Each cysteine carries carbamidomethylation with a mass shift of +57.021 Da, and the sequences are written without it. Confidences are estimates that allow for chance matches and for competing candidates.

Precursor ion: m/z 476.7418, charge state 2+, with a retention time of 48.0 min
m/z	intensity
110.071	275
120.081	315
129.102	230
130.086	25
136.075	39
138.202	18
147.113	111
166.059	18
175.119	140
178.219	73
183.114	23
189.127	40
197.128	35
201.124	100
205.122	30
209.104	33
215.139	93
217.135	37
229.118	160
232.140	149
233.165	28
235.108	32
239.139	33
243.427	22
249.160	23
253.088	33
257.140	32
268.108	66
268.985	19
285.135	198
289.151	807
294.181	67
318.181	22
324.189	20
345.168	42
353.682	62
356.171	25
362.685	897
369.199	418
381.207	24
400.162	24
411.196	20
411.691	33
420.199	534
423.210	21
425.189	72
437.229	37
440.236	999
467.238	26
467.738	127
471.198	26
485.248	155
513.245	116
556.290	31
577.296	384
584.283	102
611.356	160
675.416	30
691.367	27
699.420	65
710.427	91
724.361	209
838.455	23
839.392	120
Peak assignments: y4 at 440.236 | y6^2 at 362.685 | y5^2 at 289.151 | y7^2 at 420.199 | y3 at 369.199 | y5 at 577.296 | imm. F at 120.081 | imm. H at 110.071 | y6 at 724.361 | internal FH at 285.135 | b2 at 229.118 | a4 at 485.248 | y2 at 232.140 | y1 at 175.119 | parent-H2O^2 at 467.738 | y7 at 839.392 | b4 at 513.245 | b5 at 584.283 | a2 at 201.124 | internal HA at 209.104 | internal FH-CO at 257.140 | a5 at 556.290 | internal DFHA at 471.198 | internal FHA at 356.171 | internal DFH at 400.162 | y4-NH3 at 423.210 | y7-H2O^2 at 411.196
Proposed sequence: LDFHAHGR (99%)
Modified residues: none | Chemical formula: C42H61N15O11 | Calculated monoisotopic mass: 951.4675 Da | Mass error: +1.6 ppm | Share of listed intensity explained: 78% | Bond coverage: 7 of 7 | Order not shown by the fragments: none

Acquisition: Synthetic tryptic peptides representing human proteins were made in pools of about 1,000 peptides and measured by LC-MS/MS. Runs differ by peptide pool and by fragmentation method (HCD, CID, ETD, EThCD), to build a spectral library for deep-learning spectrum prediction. Sample conditions: run type: standard; material: synthetic tryptic peptide pool. Instrument: Orbitrap Fusion ETD; fragmentation: HCD. These are synthetic peptides, not a digest.